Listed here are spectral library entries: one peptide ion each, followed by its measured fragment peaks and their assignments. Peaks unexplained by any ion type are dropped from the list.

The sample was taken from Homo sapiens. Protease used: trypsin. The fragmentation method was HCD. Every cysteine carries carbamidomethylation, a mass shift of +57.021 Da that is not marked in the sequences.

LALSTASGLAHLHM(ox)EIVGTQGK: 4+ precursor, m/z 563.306
101.071[10] = imm. Q
110.072[19] = imm. H
129.103[22] = y1-H2O+
145.097[14] = int(TA-CO)
147.113[11] = y1+
157.134[100] = a2+
161.092[12] = int(ST-CO)
171.077[19] = int(ST-H2O)
173.092[12] = int(TA)
173.129[18] = int(LS-CO)
185.129[69] = b2+
189.087[14] = int(ST)
201.124[23] = int(LS)
204.134[14] = y2+
242.150[16] = int(GLA)
490.262[30] = y5+
565.290[10] = y16+++
588.975[8] = y17+++
589.328[31] = y6+
651.665[13] = y19+++
683.352[23] = y12++
718.872[24] = y13++
803.919[29] = y15++
815.441[20] = y16-CH4SO++
831.456[9] = y8+
847.440[57] = y16++
850.954[10] = y17-CH4SO++
851.453[12] = y17-CH4SO++ isotope
882.959[49] = y17++
933.479[16] = y18++
944.996[11] = y19-CH4SO++
977.001[28] = y19++
1115.555[8] = y10+
Match confidence: 0.99

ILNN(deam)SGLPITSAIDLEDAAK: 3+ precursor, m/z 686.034
102.055[7] = imm. E
129.102[15] = y1-H2O+
130.086[8] = y1-NH3+
147.113[25] = y1+
183.150[30] = int(LP-CO)
185.129[8] = int(AI)
187.071[7] = int(DA)
199.181[44] = a2+
200.139[6] = y2-H2O+
201.123[7] = y2-NH3+
211.145[16] = int(LP)
218.150[8] = y2+
227.175[24] = b2+
229.118[15] = int(ID)
243.134[6] = int(LE)
289.186[8] = y3+
312.192[8] = int(PIT)
341.220[7] = b3+
404.213[16] = y4+
533.256[17] = y5+
583.277[9] = b6-NH3+
646.344[35] = y6+
672.361[6] = y13++
695.375[15] = b7-H2O+
713.386[42] = b7+
761.369[100] = y7+
810.438[7] = b8+
874.451[71] = y8+
923.516[7] = b9+
945.490[29] = y9+
1133.570[42] = y11+
Match confidence: 0.85
Other candidates: ILN(deam)NSGLPITSAIDLEDAAK (confidence 0.10)

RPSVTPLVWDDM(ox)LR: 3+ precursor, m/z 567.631
159.092[27] = imm. W
173.128[3] = int(VT-CO)
175.119[12] = y1+
183.149[2] = int(PL-CO)
201.123[3] = int(VT)
211.143[3] = int(PL)
262.152[4] = b5-H2O++
288.203[5] = y2+
310.215[2] = int(PLV)
310.681[18] = b6-H2O++
319.684[13] = b6++
371.239[8] = y3-CH4SO+
376.229[3] = b7++
417.185[3] = y6-H2O++
417.677[26] = y6-NH3++
426.191[3] = y6++
440.261[3] = b4+
486.266[12] = y4-CH4SO+
523.297[23] = b5-H2O+
541.308[50] = b5+
550.265[13] = y4+
601.292[14] = y5-CH4SO+
665.290[29] = y5+
723.450[29] = a7+
751.445[100] = b7+
787.374[25] = y6-CH4SO+
822.515[24] = a8+
850.512[43] = b8+
851.367[66] = y6+
950.441[14] = y7+
Match confidence: 0.99